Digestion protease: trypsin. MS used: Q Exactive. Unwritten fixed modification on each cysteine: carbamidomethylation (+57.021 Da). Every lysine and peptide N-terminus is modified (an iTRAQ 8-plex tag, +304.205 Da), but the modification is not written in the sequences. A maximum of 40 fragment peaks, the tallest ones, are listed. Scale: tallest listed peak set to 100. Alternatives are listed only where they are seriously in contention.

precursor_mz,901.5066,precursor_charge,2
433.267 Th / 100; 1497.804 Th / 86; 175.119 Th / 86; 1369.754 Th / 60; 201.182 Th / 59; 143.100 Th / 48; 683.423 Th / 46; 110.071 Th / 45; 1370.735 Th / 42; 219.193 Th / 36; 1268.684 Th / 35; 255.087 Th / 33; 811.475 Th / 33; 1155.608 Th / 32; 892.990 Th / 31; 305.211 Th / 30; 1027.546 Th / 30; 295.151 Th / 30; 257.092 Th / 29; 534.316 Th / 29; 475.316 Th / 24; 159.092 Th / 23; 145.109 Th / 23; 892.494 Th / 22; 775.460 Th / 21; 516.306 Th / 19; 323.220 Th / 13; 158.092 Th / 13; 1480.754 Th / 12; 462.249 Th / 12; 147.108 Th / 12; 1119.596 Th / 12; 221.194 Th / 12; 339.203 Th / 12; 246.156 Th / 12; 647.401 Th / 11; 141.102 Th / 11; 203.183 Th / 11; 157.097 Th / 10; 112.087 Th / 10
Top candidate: QTLQSEQPLQVAR
P(correct): 0.99
Also possible: none
Mods: only the fixed ones
Chemical formula: C70[13C]7H132N23[15N]O25
Mass error: -0.8 ppm
Explained intensity: 54%
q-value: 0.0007
Measured neutral mass: 1800.999 Da
Assigned peaks: [(175.119, "y1"), (246.156, "y2"), (683.423, "y6"), (811.475, "y7"), (1027.546, "y9"), (1155.608, "y10"), (1268.684, "y11"), (1369.754, "y12"), (433.267, "b1"), (534.316, "b2"), (647.401, "b3"), (775.460, "b4"), (1119.596, "b7"), (158.092, "y1-17"), (462.249, "y8-17^2"), (516.306, "b2-18"), (892.494, "precursor-18^2"), (892.990, "precursor-17^2"), (339.203, "int QPL"), (112.087, "immonium R-17"), (305.211, "cleaved tag")]